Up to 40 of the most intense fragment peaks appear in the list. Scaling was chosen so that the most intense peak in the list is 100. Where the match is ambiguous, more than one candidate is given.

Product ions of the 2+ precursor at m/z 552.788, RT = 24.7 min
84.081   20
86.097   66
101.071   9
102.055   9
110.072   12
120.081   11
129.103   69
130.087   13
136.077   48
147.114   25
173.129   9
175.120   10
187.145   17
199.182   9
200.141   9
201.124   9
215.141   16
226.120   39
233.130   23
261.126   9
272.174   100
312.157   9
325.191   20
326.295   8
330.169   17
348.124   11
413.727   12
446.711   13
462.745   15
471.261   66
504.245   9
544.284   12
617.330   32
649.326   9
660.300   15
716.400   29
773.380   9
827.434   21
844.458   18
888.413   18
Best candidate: YPQVIENNK (prob. 0.99)
Mods: none | Explained intensity: 64% | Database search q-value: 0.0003 | From protein: Uncharacterized protein (CTM46_00245, A0A2D3LLQ8) | Species: Prevotella intermedia | Order not shown by the fragments: E6-N8
Ions assigned:
84.081   20 = imm(K-NH3)
86.097   66 = imm(L/I)
101.071   9 = imm(Q)
102.055   9 = imm(E)
110.072   12 = ?
120.081   11 = ?
129.103   69 = y1-H2O
130.087   13 = y1-NH3
136.077   48 = imm(Y)
147.114   25 = y1
173.129   9 = ?
175.120   10 = ?
187.145   17 = ?
199.182   9 = ?
200.141   9 = ?
201.124   9 = ?
215.141   16 = ?
226.120   39 = PQ internal
233.130   23 = a2
261.126   9 = b2
272.174   100 = ?
312.157   9 = ?
325.191   20 = PQV internal
326.295   8 = ?
330.169   17 = ?
348.124   11 = ?
413.727   12 = y7-H2O 2+
446.711   13 = ?
462.745   15 = y8-NH3 2+
471.261   66 = y8 2+
504.245   9 = y4
544.284   12 = prec-NH3 2+
617.330   32 = y5
649.326   9 = ?
660.300   15 = ?
716.400   29 = y6
773.380   9 = ?
827.434   21 = y7-NH3
844.458   18 = y7
888.413   18 = ?

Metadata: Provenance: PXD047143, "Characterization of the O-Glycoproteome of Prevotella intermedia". In terms of species, the sample is from Prevotella intermedia ATCC 25611 = DSM 20706. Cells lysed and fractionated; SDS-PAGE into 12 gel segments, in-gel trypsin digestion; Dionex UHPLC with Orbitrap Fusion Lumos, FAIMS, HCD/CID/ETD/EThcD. The proteins underwent trypsin digestion. Note that the instrument was Orbitrap Fusion Lumos.